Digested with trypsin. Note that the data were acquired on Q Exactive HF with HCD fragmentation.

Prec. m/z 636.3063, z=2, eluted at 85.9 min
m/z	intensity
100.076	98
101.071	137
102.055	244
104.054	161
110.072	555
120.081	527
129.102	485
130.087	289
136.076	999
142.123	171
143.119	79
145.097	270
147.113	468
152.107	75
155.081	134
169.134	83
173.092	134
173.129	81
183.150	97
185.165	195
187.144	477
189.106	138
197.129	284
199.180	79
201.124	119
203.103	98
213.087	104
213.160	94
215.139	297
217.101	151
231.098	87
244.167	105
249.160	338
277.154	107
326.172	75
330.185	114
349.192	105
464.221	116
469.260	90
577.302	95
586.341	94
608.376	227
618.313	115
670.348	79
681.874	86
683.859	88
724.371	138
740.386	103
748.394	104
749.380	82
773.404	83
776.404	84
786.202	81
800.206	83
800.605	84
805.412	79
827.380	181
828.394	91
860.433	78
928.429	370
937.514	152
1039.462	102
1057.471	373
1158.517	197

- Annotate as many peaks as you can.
  - 102.055: E immonium
- 120.081: F immonium
- 129.102: y1-H2O
- 130.087: y1-NH3
- 147.113: y1
- 187.144: a2
- 197.129: b2-H2O
- 215.139: b2
- 326.172: b3-H2O
- 349.192: y3
- 464.221: y4
- 577.302: y5
- 724.371: y6
- 827.380: y7
- 928.429: y8
- 1039.462: y9-H2O
- 1057.471: y9
- 1158.517: y10

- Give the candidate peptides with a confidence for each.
  1. LTETCFLDCVK, probability 0.99

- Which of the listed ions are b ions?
  b2.

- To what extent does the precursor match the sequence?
  Using the theoretical m/z of 636.3041, one obtains an error of +3.4 ppm.